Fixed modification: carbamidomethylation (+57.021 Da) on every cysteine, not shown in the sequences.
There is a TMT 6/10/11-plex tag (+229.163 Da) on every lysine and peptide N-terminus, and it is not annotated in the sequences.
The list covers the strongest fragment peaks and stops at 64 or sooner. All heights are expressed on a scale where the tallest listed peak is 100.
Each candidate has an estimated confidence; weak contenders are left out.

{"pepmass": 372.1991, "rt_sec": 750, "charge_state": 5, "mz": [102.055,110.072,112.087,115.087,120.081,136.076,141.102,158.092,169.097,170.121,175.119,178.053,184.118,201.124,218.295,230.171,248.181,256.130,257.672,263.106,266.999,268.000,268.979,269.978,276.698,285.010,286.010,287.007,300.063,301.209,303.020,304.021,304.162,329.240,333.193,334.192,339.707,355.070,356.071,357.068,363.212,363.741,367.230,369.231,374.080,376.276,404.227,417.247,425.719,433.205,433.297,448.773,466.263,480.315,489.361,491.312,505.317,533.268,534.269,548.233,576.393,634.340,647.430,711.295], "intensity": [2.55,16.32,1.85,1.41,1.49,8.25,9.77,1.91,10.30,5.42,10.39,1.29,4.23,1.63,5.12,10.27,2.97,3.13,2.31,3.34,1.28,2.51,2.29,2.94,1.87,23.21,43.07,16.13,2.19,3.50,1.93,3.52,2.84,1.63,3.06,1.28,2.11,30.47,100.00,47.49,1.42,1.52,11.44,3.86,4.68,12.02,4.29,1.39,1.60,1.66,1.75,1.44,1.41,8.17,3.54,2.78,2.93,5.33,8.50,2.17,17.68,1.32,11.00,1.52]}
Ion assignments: y1 (175.119), y2 (304.162), y3 (433.205), y4 (548.233), y5 (711.295), b1 (367.230), b1 2+ (184.118), b4 2+ (448.773), b5 2+ (505.317), y1-NH3 (158.092), imm(E) (102.055), imm(H) (110.072), imm(R-NH3) (112.087), imm(Y) (136.076), tag ion (230.171)
Putative peptide: HKDGLHYDEER (0.90)
Modifications: only the fixed ones
Elemental formula: C75[13C]8H127N21[15N]2O25
Theoretical neutral mass: 1855.9583 Da
Explained intensity: 16%
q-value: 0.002
Observed mass: 1855.959 Da

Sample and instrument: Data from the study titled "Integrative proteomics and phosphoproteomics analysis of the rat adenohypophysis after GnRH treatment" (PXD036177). The sample was sourced from Rattus norvegicus. Peptides were produced with trypsin as the protease. The instrument in this experiment was Q Exactive HF; ions were fragmented by HCD.